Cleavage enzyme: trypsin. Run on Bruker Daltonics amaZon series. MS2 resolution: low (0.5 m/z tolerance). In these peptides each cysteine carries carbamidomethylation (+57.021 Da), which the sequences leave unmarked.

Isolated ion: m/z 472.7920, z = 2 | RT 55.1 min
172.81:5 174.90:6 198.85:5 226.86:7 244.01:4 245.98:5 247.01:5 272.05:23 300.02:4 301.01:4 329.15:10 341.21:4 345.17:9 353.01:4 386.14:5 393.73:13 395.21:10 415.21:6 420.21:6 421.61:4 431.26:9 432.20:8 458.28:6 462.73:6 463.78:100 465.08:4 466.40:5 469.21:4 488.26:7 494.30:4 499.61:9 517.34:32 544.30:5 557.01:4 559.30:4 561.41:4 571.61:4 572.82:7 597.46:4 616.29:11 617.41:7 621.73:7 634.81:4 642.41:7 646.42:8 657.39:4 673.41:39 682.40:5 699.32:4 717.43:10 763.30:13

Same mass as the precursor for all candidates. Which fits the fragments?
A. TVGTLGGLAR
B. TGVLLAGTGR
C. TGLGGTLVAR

Answer: C

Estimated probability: 99%
Marked peaks:
m/z 244.01: a_3+
m/z 272.05: b_3+
m/z 329.15: b_4+
m/z 345.17: y_3+
m/z 386.14: b_5+
m/z 393.73: y_8++
m/z 458.28: y_4+
m/z 463.78: parent-H2O++
m/z 469.21: b_6-H2O+
m/z 559.30: y_5+
m/z 616.29: y_6+
m/z 673.41: y_7+
m/z 699.32: b_8+